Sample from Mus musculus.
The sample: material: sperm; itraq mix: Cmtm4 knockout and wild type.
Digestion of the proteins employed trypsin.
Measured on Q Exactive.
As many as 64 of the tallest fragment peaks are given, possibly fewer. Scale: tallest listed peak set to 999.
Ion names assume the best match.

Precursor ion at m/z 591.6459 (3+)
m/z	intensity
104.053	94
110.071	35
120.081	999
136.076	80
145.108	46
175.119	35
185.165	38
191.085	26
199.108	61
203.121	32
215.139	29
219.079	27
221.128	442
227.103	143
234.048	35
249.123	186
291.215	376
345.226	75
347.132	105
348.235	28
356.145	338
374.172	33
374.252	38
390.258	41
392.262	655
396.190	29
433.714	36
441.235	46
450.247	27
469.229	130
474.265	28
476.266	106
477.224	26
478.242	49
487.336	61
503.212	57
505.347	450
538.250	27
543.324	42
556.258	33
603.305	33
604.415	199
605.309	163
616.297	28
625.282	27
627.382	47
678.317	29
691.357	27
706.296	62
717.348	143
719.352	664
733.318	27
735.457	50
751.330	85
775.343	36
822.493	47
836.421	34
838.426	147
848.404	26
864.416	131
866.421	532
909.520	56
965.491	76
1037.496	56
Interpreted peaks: 104.05 is Imm-M; 120.08 is Imm-F; 145.11 is cleaved tag; 191.09 is int SM-CO; 199.11 is int PE-CO; 215.14 is int LT; 219.08 is int SM; 221.13 is a(2); 227.10 is int PE; 249.12 is b(2); 291.22 is y(1); 356.15 is int PEE; 374.17 is int FPE; 374.25 is y(2)-H2O; 392.26 is y(2); 396.19 is b(3); 469.23 is int PEEI; 487.34 is y(3)-H2O; 503.21 is int FPEE; 505.35 is y(3); 556.26 is int PEEIS; 604.42 is y(4); 733.32 is b(6)-H2O; 735.46 is y(5); 751.33 is b(6); 822.49 is y(6); 836.42 is a(7); 864.42 is b(7); 909.52 is y(7)
Match: TFFPEEISSMVLTK(+144.10)
Confidence: firm, 99%
Modified residues: an iTRAQ 4-plex tag on K14
Matched intensity: 62%
Bonds covered: 10 of 13
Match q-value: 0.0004
Measured neutral mass: 1771.916 Da
Order not fixed by the main ion series: T1-F2, P4-E6